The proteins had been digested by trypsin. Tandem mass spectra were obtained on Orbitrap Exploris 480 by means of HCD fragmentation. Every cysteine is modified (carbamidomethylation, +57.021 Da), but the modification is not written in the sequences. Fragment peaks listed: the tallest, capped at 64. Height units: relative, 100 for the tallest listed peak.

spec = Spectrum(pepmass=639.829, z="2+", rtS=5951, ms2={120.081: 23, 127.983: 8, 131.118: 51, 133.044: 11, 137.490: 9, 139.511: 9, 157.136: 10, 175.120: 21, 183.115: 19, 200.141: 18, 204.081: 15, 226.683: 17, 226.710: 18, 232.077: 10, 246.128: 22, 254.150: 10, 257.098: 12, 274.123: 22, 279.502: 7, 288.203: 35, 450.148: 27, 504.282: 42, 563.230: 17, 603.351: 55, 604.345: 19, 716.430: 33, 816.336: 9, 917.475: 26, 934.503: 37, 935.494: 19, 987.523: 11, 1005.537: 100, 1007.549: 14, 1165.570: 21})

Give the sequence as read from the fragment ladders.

The neutral mass calculated from the precursor m/z 639.829 and charge 2+ is 1277.643 Da.

y ladder, read from the C-terminal end, beginning with water plus a proton (19.018):
y1 175.120: +156.102 = R
y2 288.203: +113.083 = L/I
y4 504.282: +216.079 = maybe D + T, or E + S; order not shown
y5 603.351: +99.069 = V
y6 716.430: +113.079 = L/I
y(n) 934.503: +218.073 = maybe A + M(+15.99), or M + S; order not shown
y(n) 1005.537: +71.034 = A
y(n) 1165.570: +160.033 = C(+57.02)
Taking the last y ion from MH+ leaves 113.08 = L/I

The b ions, taken from the N-terminus, build up from a proton (1.007):
b2 274.123: +273.116 = maybe C(+57.02) + L/I, or S + W; order not shown
b(n) 563.230: +289.107 = a gap, not read here

The steps fix LCA<gap 218.073>LV<gap 216.079>LR, where a mass stands for residues that they leave open. L is written for L/I.

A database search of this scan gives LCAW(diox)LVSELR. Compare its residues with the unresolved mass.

- W(diox): calculated 218.069, observed 218.073
- SE: calculated 216.075, observed 216.079
Peptide mass: 1277.644 Da (calculated).

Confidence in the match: 90%
Identified fragments: 175.120 y1 +R | 288.203 y2 +L | 504.282 y4 +SE | 603.351 y5 +V | 716.430 y6 +L | 934.503 y7 +W(diox) | 1005.537 y8 +A | 1165.570 y9 +C | 274.123 b2 +LC | 563.230 b4 +AW(diox) | 917.475 y7-NH3 | 987.523 y8-H2O | 246.128 a2 | 204.081 int CA-CO | 232.077 int CA | 450.148 int CAW(diox) | 133.044 imm C(cam)